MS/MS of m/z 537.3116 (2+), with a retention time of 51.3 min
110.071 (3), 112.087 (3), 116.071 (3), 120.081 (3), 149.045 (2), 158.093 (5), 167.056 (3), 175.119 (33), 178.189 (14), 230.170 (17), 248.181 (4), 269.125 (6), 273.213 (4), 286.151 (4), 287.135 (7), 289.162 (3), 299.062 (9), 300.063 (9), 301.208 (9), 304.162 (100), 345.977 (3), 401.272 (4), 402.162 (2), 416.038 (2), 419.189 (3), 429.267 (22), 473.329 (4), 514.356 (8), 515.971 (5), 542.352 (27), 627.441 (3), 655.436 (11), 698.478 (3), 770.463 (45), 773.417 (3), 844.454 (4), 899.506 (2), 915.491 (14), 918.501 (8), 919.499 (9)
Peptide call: (tmt)-AQLIDER
Reliability: strong, 95%
Modifications: a TMT 6/10/11-plex tag on the N-terminus | Formula: C43[13C]4H81N12[15N]O15 | Calculated mass: 1072.6080 Da | Error: +0.6 ppm | Share of listed intensity explained: 74% | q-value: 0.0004 | Order not fixed by the main ion series: none
Ion assignments:
110.071 3 ?
112.087 3 Imm-R-NH3
116.071 3 ?
120.081 3 ?
149.045 2 ?
158.093 5 y_1-NH3
167.056 3 ?
175.119 33 y_1
178.189 14 ?
230.170 17 whole tag
248.181 4 ?
269.125 6 ?
273.213 4 a_1
286.151 4 y_2-H2O
287.135 7 y_2-NH3
289.162 3 ?
299.062 9 ?
300.063 9 ?
301.208 9 b_1
304.162 100 y_2
345.977 3 ?
401.272 4 a_2
402.162 2 y_3-NH3
416.038 2 ?
419.189 3 y_3
429.267 22 b_2
473.329 4 ?
514.356 8 a_3
515.971 5 ?
542.352 27 b_3
627.441 3 a_4
655.436 11 b_4
698.478 3 ?
770.463 45 b_5
773.417 3 y_6
844.454 4 ?
899.506 2 b_6
915.491 14 ?
918.501 8 ?
919.499 9 ?

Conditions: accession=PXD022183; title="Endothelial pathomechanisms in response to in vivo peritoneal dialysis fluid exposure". Sample organism: Homo sapiens. Enzyme used for proteolysis: trypsin. Peptides were fragmented with HCD and the spectra were recorded on Q Exactive.